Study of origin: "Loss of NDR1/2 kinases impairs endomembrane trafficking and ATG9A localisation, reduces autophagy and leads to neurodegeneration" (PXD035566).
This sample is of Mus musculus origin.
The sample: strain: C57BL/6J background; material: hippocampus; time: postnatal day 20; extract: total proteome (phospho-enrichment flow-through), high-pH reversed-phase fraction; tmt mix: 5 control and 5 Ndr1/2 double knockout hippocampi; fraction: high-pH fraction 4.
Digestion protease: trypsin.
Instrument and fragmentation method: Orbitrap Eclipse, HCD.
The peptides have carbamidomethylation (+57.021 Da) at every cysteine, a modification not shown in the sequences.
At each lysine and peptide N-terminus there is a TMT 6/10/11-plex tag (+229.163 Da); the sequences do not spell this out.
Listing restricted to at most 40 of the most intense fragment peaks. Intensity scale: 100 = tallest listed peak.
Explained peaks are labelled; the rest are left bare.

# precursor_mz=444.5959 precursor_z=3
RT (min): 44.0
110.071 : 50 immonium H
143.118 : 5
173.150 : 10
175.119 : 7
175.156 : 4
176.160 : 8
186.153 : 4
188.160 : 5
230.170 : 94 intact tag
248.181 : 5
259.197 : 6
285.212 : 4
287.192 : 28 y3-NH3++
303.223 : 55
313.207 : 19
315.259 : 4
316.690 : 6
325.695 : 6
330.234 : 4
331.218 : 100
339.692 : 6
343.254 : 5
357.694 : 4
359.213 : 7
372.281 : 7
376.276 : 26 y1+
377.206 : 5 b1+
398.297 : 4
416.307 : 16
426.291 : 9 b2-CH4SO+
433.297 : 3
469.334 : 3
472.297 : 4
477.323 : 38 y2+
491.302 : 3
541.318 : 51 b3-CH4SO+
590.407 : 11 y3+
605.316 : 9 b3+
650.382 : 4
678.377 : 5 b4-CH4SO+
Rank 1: M[Oxidation]LDHLTK
Reliability: very strong, 98%
PTMs: oxidation on M1; Calculated monoisotopic mass: 1330.7685 Da; Precursor error: -1.9 ppm; Share of listed intensity explained: 50%; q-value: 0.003; Precursor neutral mass: 1330.766 Da; Order not shown by the fragments: L2-D3